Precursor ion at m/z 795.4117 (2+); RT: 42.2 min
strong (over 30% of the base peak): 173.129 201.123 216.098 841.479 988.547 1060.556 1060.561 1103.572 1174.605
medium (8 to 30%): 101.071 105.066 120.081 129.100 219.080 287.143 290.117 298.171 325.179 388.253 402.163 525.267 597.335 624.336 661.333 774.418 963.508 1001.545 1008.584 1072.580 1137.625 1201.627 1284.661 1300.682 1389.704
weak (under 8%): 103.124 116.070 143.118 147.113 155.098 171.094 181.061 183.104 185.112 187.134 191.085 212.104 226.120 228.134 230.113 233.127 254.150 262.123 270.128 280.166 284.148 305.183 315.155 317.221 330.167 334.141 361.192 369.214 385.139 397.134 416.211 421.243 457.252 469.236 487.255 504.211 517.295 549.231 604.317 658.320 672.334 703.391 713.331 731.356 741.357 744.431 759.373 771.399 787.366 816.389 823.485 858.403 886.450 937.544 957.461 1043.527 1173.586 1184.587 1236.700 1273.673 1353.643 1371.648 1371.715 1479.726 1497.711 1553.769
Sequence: TVSQADFPNLEAVAK
Match confidence: 99%
Chemical formula: C70H112N18O24 | Calculated monoisotopic mass: 1588.8097 Da | Error: -0.5 ppm | Cleavages seen: 10 of 14 | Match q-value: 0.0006 | Order not shown by the fragments: T1-V2, S3-Q4, N9-L10, V13-A14
Peak assignments: imm Q (101.071), imm F (120.081), y(1) (147.113), a(2) (173.129), b(2) (201.123), internal PN (212.104), internal SQ (216.098), internal NL (228.134), y(3) (317.221), internal ADF (334.141), y(4) (388.253), internal SQAD (402.163), b(4) (416.211), y(8)++ (421.243), b(5)-H2O (469.236), b(5) (487.255), y(5) (517.295), internal PNLEA (525.267), internal PNLEAV (624.336), y(7) (744.431), y(8) (841.479), y(9) (988.547), y(10) (1103.572), y(11) (1174.605), y(12)-H2O (1284.661), y(13)-H2O (1371.715), y(13) (1389.704)

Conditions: The peptides result from digestion with trypsin.